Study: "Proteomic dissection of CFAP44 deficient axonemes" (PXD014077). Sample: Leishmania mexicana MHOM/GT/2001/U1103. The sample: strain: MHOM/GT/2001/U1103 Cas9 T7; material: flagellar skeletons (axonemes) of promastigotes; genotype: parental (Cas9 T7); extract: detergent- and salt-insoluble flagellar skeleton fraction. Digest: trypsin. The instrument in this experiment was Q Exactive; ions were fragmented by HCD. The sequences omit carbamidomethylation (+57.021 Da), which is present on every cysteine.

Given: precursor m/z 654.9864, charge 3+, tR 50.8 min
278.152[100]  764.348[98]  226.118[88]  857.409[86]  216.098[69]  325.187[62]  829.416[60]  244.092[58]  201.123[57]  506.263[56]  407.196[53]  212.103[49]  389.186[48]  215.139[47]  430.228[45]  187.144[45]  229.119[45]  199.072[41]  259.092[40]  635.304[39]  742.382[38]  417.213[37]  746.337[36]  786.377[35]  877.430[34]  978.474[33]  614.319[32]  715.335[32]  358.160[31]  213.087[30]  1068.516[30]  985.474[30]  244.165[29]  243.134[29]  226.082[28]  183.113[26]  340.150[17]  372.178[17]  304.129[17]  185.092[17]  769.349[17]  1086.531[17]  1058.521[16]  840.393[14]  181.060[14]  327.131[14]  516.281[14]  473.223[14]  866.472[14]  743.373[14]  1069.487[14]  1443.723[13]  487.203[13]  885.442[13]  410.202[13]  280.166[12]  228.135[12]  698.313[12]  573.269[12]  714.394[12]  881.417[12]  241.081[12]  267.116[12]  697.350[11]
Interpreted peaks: internal-TV-H2O 183.11 | internal-TL-CO 187.14 | internal-TV 201.12 | internal-TL 215.14 | a2 216.10 | b2-H2O 226.08 | internal-EV 229.12 | internal-EE-H2O 241.08 | internal-LE 243.13 | b2 244.09 | internal-EE 259.09 | y2 278.15 | b3-H2O 327.13 | internal-EEV-H2O 340.15 | internal-EEV 358.16 | internal-LEE 372.18 | y3-H2O 389.19 | y3 407.20 | internal-TLEE 473.22 | internal-EEVE 487.20 | y4 506.26 | y5 635.30 | b6-NH3 698.31 | b6 715.34 | y6-H2O 746.34 | y6 764.35 | b7-NH3 769.35 | b7 786.38 | a8 829.42 | b8 857.41 | y7 877.43 | y8 978.47 | b9 985.47 | b10-NH3 1069.49
Candidate: NETVRDAAQTLEEVEMK, secure
Formula: C80H135N23O32S
Theoretical neutral mass: 1961.9364 Da
Precursor error: +0.5 ppm
Matched intensity: 64%
Bond coverage: 11 of 16
Neutral mass: 1961.937 Da
Order not shown by the fragments: N1-E2, T3-D6, M16-K17